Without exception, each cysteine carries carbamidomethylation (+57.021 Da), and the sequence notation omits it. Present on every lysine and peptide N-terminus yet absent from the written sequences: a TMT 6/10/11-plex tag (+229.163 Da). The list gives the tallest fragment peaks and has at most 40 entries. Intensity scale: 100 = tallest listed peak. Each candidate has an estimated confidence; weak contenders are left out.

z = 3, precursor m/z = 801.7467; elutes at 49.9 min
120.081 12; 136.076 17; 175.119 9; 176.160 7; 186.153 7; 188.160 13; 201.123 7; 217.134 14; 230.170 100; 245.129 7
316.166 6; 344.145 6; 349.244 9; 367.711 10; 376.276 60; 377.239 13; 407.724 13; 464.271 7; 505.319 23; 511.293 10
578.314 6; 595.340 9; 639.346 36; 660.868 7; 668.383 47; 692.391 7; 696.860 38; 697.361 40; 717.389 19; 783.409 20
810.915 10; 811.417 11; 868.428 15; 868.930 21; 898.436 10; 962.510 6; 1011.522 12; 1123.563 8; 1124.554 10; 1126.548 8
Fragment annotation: imm F 120.081; imm Y 136.076; PF-CO internal 217.134; cleaved tag 230.170; PF internal 245.129; PFA internal 316.166; LDD internal 344.145; a1 349.244; b4++ 367.711; y1 376.276; b1 377.239; b5-NH3++ 407.724; b2 464.271; y2 505.319; b3 578.314; b9++ 639.346; y3 668.383; b10++ 696.860; b10++ isotope 697.361; b4-NH3 717.389; y4 783.409; b12++ 810.915; b12++ isotope 811.417; b13++ 868.428; b13++ isotope 868.930; y5 898.436; y6 1011.522; y7 1126.548
Candidate sequences:
  FSNRPFALDDLDDYEK	99%
Modifications: only the fixed ones | Error: +0.9 ppm | Cleavages seen: 11 of 15 | From protein: Tubulin--tyrosine ligase-like protein 12 (Ttll12, Q3UDE2) | Species: Mus musculus | Measured neutral mass: 2402.218 Da | Stretches of unproven order: P5-D9

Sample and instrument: Material from Mus musculus was analysed. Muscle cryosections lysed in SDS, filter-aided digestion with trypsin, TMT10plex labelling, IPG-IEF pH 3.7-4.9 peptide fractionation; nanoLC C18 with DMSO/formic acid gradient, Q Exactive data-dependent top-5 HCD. The sample: strain: C57BL/6 background; material: tibialis anterior muscle; health: mixed: healthy and Duchenne muscular dystrophy models; time: 80 weeks of age; multiplexed genotypes: wild type, mdx, mdx52 (3 mice each); fraction: IEF fraction 30. The peptides result from digestion with trypsin. The instrument was Q Exactive, and the fragmentation method was HCD.